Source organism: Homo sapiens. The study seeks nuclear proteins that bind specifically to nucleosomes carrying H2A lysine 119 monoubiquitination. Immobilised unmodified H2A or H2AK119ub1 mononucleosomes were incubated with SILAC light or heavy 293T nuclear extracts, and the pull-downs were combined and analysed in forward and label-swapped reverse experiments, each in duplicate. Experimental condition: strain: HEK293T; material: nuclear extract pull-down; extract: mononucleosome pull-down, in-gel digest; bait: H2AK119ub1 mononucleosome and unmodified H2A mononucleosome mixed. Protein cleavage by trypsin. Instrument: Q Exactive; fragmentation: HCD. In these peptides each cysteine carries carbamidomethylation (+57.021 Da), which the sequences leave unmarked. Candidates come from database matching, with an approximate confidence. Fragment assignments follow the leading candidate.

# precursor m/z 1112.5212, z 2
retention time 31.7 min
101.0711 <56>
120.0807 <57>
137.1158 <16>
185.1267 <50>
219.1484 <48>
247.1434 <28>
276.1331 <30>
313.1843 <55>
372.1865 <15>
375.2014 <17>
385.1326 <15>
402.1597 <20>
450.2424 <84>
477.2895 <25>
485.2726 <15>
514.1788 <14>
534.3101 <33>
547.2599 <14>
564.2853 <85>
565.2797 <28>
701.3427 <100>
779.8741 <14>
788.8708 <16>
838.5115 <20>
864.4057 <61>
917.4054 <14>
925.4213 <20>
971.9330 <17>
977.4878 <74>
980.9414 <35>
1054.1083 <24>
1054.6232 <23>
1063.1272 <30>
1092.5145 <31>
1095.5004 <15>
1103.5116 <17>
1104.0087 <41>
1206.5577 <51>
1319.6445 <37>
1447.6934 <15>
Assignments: 185.13 y1, 313.18 y2, 450.24 y3, 564.29 y4, 701.34 y5, 864.41 y6, 977.49 y7, 1092.51 y8, 1206.56 y9, 1319.64 y10, 1447.69 y11, 788.87 y12++, 925.42 y15++, 247.14 b2, 375.20 b3, 547.26 y4-NH3, 779.87 y12-H2O++, 980.94 y16-NH3++, 219.15 a2, 1103.51 precursor-H2O++, 1104.01 precursor-NH3++, 276.13 FQ internal, 402.16 QGTD internal, 101.07 imm Q, 120.08 imm F
Candidates, best first:
- VFQGTDEQLNDLYHNHQR[+10.0083], 0.99
Formula: C89[13C]6H140N26[15N]4O32 | Monoisotopic mass: 2223.0333 Da | Mass error: -2.4 ppm | Backbone bonds with an ion: 14 of 17 | Protein: DNA repair protein RAD50 (RAD50, Q92878) | Protein positions: 296-313 | Taxon: Homo sapiens